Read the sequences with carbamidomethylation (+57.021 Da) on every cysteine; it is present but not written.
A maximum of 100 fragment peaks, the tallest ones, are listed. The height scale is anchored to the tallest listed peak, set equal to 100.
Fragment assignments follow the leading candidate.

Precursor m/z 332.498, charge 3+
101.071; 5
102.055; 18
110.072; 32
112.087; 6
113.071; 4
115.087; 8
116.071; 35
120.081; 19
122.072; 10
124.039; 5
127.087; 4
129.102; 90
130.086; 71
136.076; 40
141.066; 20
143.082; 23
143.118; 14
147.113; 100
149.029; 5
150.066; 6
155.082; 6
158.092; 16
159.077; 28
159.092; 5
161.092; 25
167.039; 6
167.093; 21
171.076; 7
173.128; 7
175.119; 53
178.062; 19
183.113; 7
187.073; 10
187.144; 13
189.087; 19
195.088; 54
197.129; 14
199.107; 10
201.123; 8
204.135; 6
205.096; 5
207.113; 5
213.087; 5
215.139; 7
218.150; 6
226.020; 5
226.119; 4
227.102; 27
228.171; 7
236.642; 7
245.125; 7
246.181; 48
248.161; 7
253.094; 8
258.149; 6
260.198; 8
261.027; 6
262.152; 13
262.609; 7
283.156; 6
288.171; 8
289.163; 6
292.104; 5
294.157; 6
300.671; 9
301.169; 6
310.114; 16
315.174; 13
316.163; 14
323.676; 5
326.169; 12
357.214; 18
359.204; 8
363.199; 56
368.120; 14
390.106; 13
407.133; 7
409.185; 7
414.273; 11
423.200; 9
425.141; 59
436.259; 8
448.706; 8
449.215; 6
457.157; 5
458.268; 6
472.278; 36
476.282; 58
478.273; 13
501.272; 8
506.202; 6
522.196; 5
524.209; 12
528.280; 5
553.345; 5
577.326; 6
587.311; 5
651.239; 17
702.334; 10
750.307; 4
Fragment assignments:
147.113,y1 +K
472.278,y4 +PVE
236.642,y4 2+
587.311,y5 +D
294.157,y5 2+
143.082,b2 +AA
409.185,b4 +HE
205.096,b4 2+
524.209,b5 +D
262.609,b5 2+
129.102,y1-H2O
130.086,y1-NH3
258.149,y2-H2O
357.214,y3-H2O
506.202,b5-H2O
115.087,a2
102.055,imm(E)
110.072,imm(H)
Peptide call: AAHEDPVEK
How sure: 0.75
Other contenders: AAHEDPEVK, probability 0.10; anything else, probability 0.15
The order of two neighbouring residues is in doubt.

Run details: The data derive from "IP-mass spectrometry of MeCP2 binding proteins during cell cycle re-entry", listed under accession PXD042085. Taxon: Mus musculus. The study looks for ubiquitination-system proteins that bind MeCP2 as mouse fibroblasts re-enter the cell cycle. Cells were serum-starved for 36 hours, then stimulated with serum for 3 or 9 hours, and MeCP2 was immunoprecipitated, with IgG as the negative control, before mass spectrometry. Sample details: strain: NIH3T3; material: cells; time: 9 hours. Digestion was done with trypsin. Data acquired on Q Exactive.